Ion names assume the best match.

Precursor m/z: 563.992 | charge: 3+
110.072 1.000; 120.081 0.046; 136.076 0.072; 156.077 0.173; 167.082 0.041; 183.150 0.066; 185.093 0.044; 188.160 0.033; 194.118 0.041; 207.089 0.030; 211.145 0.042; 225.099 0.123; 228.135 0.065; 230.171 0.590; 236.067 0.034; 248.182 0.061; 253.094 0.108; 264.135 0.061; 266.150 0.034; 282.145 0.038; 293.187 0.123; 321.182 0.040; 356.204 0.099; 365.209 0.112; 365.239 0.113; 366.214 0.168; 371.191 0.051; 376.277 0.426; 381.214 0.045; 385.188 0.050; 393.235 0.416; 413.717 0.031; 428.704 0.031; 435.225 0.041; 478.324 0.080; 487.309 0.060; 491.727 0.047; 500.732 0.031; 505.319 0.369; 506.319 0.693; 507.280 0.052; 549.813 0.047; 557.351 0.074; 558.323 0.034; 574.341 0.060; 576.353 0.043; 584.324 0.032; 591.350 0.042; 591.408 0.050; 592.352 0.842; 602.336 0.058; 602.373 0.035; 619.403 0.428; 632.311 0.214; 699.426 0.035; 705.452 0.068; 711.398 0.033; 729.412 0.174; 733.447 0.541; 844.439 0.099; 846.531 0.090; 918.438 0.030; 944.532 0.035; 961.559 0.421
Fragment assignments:
- H immonium, 110.072
- Y immonium, 136.076
- int(HS-H2O), 207.089
- int(HS), 225.099
- int(LN), 228.135
- intact tag, 230.171
- int(N[Deamidated]H), 253.094
- y4-H2O^2, 356.204
- y4^2, 365.209
- a1, 365.239
- y1, 376.277
- b1, 393.235
- y5-H2O^2, 413.717
- a2, 478.324
- y2-H2O, 487.309
- y2, 505.319
- b2, 506.319
- b7^2, 549.813
- y3-H2O, 574.341
- b8-H2O^2, 584.324
- a3, 591.408
- y3, 592.352
- b3, 619.403
- a4, 705.452
- y4-H2O, 711.398
- y4, 729.412
- b4, 733.447
- y5, 844.439
- b5, 846.531
- b6-NH3, 944.532
- b6, 961.559
Proposed peptides:
- [TMT6plex]-YLLNLN[Deamidated]HSEK[TMT6plex] (99%)
Elemental formula: C71[13C]8H126N16[15N]2O22 | Monoisotopic mass: 1688.9503 Da | Intensity explained: 79% | Bonds covered: 9 of 9 | Protein match: UDP-GalNAc:beta-1,3-N-acetylgalactosaminyltransferase 1 (B3galnt1, Q920V1)

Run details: The sample derives from Mus musculus. Recorded for this sample: strain: C57BL/6J; material: pancreatic islets.